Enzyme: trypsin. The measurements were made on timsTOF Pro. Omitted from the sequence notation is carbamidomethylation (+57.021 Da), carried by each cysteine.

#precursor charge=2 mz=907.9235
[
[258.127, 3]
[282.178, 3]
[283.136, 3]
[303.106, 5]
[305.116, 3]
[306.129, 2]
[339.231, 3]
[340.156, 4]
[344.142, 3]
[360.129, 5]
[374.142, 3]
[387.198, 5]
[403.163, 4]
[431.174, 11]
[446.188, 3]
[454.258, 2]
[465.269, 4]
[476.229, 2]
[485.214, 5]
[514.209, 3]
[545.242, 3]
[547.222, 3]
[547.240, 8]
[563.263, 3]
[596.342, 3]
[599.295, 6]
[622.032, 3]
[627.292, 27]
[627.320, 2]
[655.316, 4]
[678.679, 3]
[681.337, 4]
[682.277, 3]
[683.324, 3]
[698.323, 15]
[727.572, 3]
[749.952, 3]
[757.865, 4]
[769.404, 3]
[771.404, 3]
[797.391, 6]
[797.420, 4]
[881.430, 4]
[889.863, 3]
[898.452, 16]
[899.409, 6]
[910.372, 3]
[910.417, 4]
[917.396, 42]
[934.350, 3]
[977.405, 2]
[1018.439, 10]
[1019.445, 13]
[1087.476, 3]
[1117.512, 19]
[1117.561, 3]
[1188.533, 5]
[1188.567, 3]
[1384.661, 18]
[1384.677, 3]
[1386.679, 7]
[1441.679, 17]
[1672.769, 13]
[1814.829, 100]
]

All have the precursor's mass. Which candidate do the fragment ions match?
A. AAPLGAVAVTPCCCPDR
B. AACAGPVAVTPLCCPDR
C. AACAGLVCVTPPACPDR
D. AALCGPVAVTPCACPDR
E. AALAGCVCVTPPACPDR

B - AACAGPVAVTPLCCPDR.

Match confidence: 99%
Peak assignments: prec at 1814.829, y7 at 917.396, b7 at 627.292, y9 at 1117.512, y13 at 1441.679, b10 at 898.452, b8 at 698.323, y8 M+1 at 1019.445, y15 at 1672.769, b5 at 431.174, y8 at 1018.439, b9 at 797.391, a7 at 599.295, prec-NH3 2+ at 899.409, y3 at 387.198, y10 at 1188.533, b3 at 303.106, y4 at 547.222, y12 at 1384.677, b4 at 374.142, a9 at 769.404